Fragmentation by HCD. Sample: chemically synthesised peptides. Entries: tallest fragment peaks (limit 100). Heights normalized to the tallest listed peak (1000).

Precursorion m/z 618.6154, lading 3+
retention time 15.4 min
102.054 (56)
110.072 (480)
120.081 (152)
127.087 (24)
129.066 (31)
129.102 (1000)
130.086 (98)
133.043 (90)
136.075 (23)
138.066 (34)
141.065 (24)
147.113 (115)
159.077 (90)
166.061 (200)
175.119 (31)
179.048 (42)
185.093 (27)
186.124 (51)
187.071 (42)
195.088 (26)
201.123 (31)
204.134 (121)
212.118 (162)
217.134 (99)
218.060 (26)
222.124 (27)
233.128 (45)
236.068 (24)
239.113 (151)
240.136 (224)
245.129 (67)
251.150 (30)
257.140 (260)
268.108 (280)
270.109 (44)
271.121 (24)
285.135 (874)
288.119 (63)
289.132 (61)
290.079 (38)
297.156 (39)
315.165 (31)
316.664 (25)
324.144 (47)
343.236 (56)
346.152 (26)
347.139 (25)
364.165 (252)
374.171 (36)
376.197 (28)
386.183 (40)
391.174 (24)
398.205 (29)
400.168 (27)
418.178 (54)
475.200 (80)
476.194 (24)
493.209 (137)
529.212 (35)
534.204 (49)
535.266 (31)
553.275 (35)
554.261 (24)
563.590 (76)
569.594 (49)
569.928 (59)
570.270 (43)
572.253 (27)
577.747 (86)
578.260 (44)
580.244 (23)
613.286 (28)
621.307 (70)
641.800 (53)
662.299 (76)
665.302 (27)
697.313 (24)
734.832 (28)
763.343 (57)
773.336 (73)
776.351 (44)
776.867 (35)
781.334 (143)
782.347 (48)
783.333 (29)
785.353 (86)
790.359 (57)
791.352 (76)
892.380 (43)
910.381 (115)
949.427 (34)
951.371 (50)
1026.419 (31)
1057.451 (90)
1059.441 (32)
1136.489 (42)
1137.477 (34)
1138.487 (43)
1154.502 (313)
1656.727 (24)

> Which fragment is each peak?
{"147.113": "y1", "204.134": "y2", "364.165": "y3", "493.209": "y4", "621.307": "y5", "781.334": "y6", "391.174": "y6 2+", "910.381": "y7", "1057.451": "y8", "1154.502": "y9", "577.747": "y9 2+", "641.800": "y10 2+", "734.832": "y12 2+", "785.353": "y13 2+", "569.594": "y14 3+", "285.135": "b2", "386.183": "b3", "572.253": "b5", "129.102": "y1-H2O", "130.086": "y1-NH3", "186.124": "y2-H2O", "346.152": "y3-H2O", "347.139": "y3-NH3", "475.200": "y4-H2O", "1136.489": "y9-H2O", "1137.477": "y9-NH3", "697.313": "y11-H2O 2+", "776.351": "y13-H2O 2+", "257.140": "a2", "141.065": "int(TG-H2O)", "159.077": "int(TG)", "187.071": "int(GE)", "217.134": "int(PF-CO)", "218.060": "int(C[Carbamidomethyl]G)", "239.113": "int(HT)", "245.129": "int(PF)", "270.109": "int(TGE-H2O)", "288.119": "int(TGE)", "289.132": "int(C[Carbamidomethyl]K)", "290.079": "int(EC[Carbamidomethyl])", "297.156": "int(GEK-H2O)", "315.165": "int(GEK)", "374.171": "int(PFE)", "400.168": "int(EC[Carbamidomethyl]K-H2O)", "418.178": "int(EC[Carbamidomethyl]K)", "534.204": "int(PFEC[Carbamidomethyl])", "662.299": "int(PFEC[Carbamidomethyl]K)", "102.054": "imm(E)", "110.072": "imm(H)", "120.081": "imm(F)", "133.043": "imm(C(cam))", "569.928": "y14 3+ 13C", "1138.487": "y9-NH3 13C"}

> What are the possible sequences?
FHTGEKPFEC[Carbamidomethyl]KEC[Carbamidomethyl]GK, probability 99%